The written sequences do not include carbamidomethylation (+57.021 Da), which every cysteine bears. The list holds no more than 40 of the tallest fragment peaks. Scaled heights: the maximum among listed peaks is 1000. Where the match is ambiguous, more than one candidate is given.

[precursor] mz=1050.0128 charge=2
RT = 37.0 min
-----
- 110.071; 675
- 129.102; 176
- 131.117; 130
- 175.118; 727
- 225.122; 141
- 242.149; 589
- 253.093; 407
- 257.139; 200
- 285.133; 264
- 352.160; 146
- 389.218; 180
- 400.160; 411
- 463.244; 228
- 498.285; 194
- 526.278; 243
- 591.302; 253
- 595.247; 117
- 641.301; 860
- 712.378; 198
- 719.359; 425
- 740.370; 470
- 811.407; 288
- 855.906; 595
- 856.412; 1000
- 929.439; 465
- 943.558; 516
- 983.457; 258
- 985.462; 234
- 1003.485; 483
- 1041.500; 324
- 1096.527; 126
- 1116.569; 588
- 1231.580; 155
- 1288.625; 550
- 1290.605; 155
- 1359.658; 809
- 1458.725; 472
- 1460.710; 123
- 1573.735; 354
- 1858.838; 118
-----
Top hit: LQFHDVAGDIFHQQCKR [very strong, 99%]
Formula: C92H139N29O26S | Intensity explained: 87% | Backbone bonds with an ion: 13 of 16 | Taxon: Homo sapiens | Neutral mass: 2098.011 Da | Residues the ladder does not order: L1-Q2, G8-D9, C15-K16
Labelled peaks:
| m/z | ion |
|---|---|
| 175.118 | y1 |
| 463.244 | y3 |
| 591.302 | y4 |
| 719.359 | y5 |
| 856.412 | y6 |
| 1003.485 | y7 |
| 1116.569 | y8 |
| 1288.625 | y10 |
| 1359.658 | y11 |
| 1458.725 | y12 |
| 1573.735 | y13 |
| 855.906 | y14 2+ |
| 929.439 | y15 2+ |
| 242.149 | b2 |
| 389.218 | b3 |
| 526.278 | b4 |
| 641.301 | b5 |
| 740.370 | b6 |
| 811.407 | b7 |
| 983.457 | b9 |
| 1096.527 | b10 |
| 225.122 | b2-NH3 |
| 712.378 | a6 |
| 1041.500 | parent-NH3 2+ |
| 253.093 | HD internal |
| 257.139 | FH-CO internal |
| 285.133 | FH internal |
| 352.160 | HDV internal |
| 400.160 | FHD internal |
| 110.071 | immonium H |

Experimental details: Organism: Homo sapiens. Conditions of this sample: run type: fraction series; strain: HCCLM3; material: cells; health: hepatocellular carcinoma; method: Q Exactive, data-dependent LC-MS/MS. Fragmentation was done with HCD.